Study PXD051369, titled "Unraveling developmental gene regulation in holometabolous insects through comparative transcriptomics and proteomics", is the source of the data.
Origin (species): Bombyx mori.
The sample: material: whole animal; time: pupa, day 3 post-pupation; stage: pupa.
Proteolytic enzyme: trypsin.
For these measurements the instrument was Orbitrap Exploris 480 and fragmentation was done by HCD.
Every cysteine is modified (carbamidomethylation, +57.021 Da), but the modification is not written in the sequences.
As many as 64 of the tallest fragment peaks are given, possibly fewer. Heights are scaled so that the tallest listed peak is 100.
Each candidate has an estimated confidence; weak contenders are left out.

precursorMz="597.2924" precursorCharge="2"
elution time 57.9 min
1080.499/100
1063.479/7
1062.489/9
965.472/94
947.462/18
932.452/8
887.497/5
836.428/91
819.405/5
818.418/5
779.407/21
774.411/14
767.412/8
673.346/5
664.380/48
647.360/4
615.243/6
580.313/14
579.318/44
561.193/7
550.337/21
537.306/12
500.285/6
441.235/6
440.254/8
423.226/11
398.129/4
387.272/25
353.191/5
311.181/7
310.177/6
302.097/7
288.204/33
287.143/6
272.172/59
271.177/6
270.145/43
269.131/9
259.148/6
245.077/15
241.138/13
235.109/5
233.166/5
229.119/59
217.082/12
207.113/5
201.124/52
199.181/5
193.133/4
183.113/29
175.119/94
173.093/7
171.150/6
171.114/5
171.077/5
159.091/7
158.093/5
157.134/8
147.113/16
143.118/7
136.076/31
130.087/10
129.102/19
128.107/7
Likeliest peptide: LDEGDNYVLR 0.99
Modifications: none
Molecular formula: C51H80N14O19
Explained intensity: 62%
Bond coverage: 9 of 9
From protein: Aminopeptidase (101745887, I3VR83)
Location: 108-117
Precursor neutral mass: 1192.570 Da
Matched peaks: y9 (1080.499); y1 (175.119); y8 (965.472); y7 (836.428); b2 (229.119); a2 (201.124); y5 (664.380); y2 (288.204); imm Y (136.076); y3 (387.272); y6 (779.407); y4 (550.337); y8-H2O (947.462); internal DE (245.077); internal DE-CO (217.082); y9-H2O (1062.489); y9-NH3 (1063.479); internal DEG (302.097); y2-NH3 (271.177); y1-NH3 (158.093); y7-NH3 (819.405); y7-H2O (818.418)